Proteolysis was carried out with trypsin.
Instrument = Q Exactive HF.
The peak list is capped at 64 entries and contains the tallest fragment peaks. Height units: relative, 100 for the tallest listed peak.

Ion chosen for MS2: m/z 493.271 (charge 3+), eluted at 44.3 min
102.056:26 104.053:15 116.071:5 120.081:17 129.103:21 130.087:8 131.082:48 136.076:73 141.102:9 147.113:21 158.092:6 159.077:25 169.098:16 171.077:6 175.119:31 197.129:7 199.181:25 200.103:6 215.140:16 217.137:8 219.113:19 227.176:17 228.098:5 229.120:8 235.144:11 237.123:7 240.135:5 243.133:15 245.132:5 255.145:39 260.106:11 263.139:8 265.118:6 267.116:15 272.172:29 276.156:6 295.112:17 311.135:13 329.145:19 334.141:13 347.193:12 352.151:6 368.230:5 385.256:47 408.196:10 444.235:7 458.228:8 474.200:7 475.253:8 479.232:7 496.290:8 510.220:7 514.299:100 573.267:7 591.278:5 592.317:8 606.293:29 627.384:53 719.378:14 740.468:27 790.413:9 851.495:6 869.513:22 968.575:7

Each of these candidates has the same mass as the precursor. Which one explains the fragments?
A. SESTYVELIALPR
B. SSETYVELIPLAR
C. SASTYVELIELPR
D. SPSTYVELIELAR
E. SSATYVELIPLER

C

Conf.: very high
Peak assignments: 102.056 (immonium E); 131.082 (a2); 136.076 (immonium Y); 158.092 (y1-NH3); 159.077 (b2); 175.119 (y1); 199.181 (internal-LI-CO); 215.140 (internal-EL-CO); 227.176 (internal-LI); 228.098 (b3-H2O); 229.120 (internal-VE); 235.144 (internal-YV-CO); 237.123 (internal-TY-CO); 243.133 (internal-EL); 255.145 (y2-NH3); 263.139 (internal-YV); 265.118 (internal-TY); 272.172 (y2); 329.145 (b4-H2O); 334.141 (internal-STY-H2O); 352.151 (internal-STY); 368.230 (y3-NH3); 385.256 (y3); 496.290 (y4-H2O); 510.220 (b5); 514.299 (y4); 591.278 (b6-H2O); 627.384 (y5); 740.468 (y6); 851.495 (y7-H2O); 869.513 (y7); 968.575 (y8)